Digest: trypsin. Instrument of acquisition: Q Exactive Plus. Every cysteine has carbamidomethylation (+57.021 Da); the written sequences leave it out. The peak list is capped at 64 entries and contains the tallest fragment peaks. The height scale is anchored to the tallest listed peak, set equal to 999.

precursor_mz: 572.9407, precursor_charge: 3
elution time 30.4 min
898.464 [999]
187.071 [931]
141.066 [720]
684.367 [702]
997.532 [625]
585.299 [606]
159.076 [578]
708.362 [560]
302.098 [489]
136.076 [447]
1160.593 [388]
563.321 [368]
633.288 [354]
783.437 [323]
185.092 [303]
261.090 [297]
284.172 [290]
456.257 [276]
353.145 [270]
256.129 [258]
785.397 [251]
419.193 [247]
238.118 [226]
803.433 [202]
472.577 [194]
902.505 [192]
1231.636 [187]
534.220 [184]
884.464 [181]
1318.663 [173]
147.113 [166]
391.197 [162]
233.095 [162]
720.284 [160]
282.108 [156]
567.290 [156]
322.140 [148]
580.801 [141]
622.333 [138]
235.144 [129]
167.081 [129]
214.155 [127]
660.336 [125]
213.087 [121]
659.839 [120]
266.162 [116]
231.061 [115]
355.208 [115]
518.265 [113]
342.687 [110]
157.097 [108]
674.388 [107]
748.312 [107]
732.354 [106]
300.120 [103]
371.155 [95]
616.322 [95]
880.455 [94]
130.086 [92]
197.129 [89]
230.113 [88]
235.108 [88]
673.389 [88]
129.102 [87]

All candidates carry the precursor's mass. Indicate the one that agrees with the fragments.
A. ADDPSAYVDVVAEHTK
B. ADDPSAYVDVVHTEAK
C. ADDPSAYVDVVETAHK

C.

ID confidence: very high, 99%
Fragment assignments: 129.102 (y1-H2O), 130.086 (y1-NH3), 136.076 (immonium Y), 147.113 (y1), 157.097 (internal PS-CO), 159.076 (a2), 167.081 (internal PS-H2O), 185.092 (internal PS), 187.071 (b2), 213.087 (internal DP), 231.061 (internal DD), 235.108 (internal AY), 238.118 (internal PSA-H2O), 256.129 (internal PSA), 266.162 (y2-H2O), 282.108 (internal DPS-H2O), 284.172 (y2), 300.120 (internal DPS), 302.098 (b3), 322.140 (internal SAY), 342.687 (y6^2), 355.208 (y3), 371.155 (internal DPSA), 419.193 (internal PSAY), 456.257 (y4), 472.577 (y13^3), 518.265 (internal PSAYV), 567.290 (y5-H2O), 580.801 (y10^2), 585.299 (y5), 616.322 (y11^2), 633.288 (internal PSAYVD), 659.839 (y12^2), 660.336 (y12^2 13C), 684.367 (y6), 708.362 (y13^2), 720.284 (b7), 783.437 (y7), 880.455 (y8-H2O), 898.464 (y8), 997.532 (y9), 1160.593 (y10), 1231.636 (y11), 1318.663 (y12)